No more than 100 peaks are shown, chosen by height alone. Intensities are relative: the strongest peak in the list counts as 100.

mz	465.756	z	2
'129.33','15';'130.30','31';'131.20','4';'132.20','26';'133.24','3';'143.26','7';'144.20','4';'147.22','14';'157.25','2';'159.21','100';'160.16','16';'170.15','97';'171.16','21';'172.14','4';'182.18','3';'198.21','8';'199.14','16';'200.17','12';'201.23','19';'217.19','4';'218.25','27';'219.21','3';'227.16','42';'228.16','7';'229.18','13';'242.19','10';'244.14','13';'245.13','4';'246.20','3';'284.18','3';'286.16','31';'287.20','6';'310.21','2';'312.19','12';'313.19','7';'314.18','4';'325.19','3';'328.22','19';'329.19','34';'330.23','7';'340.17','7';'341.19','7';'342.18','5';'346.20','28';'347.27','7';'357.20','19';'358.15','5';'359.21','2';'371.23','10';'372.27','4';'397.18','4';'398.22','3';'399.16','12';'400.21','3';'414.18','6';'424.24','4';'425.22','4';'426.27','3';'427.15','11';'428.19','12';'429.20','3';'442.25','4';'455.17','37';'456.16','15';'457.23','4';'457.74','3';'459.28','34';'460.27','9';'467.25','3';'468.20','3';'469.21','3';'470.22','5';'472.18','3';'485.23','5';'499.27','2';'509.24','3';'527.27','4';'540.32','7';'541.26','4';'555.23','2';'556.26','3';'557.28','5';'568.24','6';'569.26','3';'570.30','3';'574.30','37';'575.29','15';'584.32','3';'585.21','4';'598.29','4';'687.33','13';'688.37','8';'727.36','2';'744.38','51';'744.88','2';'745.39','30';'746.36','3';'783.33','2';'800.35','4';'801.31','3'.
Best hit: WGIDIQAK
ID confidence: 0.99
Modified residues: none; Molecular formula: C43H67N11O12; Monoisotopic mass: 929.4971 Da; Share of listed intensity explained: 29%; Cleavages seen: 7 of 7; From protein: Large ribosomal subunit protein uL4 (rplD, Q110A8); Order not shown by the fragments: none
Interpreted peaks: 147.22 [y1], 218.25 [y2], 244.14 [b2], 328.22 [y3-H2O], 329.19 [a3], 346.20 [y3], 357.20 [b3], 358.15 [b3 iso1], 442.25 [y4-NH3], 459.28 [y4], 460.27 [y4 iso1], 472.18 [b4], 556.26 [y5-H2O], 574.30 [y5], 575.29 [y5 iso1], 585.21 [b5], 687.33 [y6], 727.36 [y7-NH3], 744.38 [y7]

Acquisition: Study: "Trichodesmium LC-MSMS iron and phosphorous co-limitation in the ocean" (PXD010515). Species of origin: Trichodesmium erythraeum IMS101. The sample: strain: IMS101. The proteins had been digested by trypsin. MS instrument: Orbitrap Fusion. The fragment scans are low resolution (about ±0.5 m/z).